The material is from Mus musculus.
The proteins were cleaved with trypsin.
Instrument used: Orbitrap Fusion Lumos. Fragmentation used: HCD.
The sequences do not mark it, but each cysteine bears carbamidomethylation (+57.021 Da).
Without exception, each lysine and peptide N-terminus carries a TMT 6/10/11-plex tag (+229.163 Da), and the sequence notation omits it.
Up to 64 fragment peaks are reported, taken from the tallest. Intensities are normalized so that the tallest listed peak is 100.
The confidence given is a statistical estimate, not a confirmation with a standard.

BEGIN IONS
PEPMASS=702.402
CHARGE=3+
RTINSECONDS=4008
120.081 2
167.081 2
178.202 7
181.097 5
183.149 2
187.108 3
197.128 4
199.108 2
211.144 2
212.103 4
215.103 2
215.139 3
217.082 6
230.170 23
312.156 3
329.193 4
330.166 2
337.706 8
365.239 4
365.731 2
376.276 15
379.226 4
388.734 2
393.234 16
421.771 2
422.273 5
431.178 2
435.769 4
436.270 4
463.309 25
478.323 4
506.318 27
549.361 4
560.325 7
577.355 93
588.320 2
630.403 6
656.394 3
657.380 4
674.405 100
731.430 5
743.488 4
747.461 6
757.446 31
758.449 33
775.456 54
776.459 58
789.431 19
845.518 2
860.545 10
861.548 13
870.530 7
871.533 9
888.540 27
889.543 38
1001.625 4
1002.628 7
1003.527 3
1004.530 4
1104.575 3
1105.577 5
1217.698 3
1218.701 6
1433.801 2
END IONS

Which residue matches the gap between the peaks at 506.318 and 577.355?
The spacing comes out at 71.037. That corresponds to alanine (A), residue mass 71.037.

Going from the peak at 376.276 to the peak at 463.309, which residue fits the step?
A difference of 87.033 is observed; it matches serine (S), residue mass 87.032.

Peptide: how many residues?
Its length is 15 residues.

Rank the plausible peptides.
YLAPTILTDVDPNSK, secure, 99%

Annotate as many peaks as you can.
181.097 [internal PT-H2O], 187.108 [internal DV-CO], 197.128 [internal TI-H2O], 199.108 [internal PT], 212.103 [internal PN], 215.103 [internal DV], 215.139 [internal TI], 217.082 [internal TD], 230.170 [tag ion], 312.156 [internal VDP], 329.193 [y4-NH3++], 330.166 [internal LTD], 337.706 [y4++], 365.239 [a1], 376.276 [y1], 393.234 [b1], 431.178 [internal TDVD], 463.309 [y2], 478.323 [a2], 506.318 [b2], 549.361 [a3], 560.325 [y3-NH3], 577.355 [b3], 656.394 [b4-H2O], 657.380 [y4-NH3], 674.405 [b4], 747.461 [a5], 757.446 [b5-H2O], 775.456 [b5], 789.431 [y5], 860.545 [a6], 870.530 [b6-H2O], 888.540 [b6], 1001.625 [b7], 1003.527 [y7], 1004.530 [y7 iso1], 1104.575 [y8], 1217.698 [b9]

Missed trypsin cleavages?
Zero missed sites.

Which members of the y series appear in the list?
y1, y2, y4, y5, y7 and y8.

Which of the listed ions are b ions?
b1, b2, b3, b4, b5, b6, b7 and b9.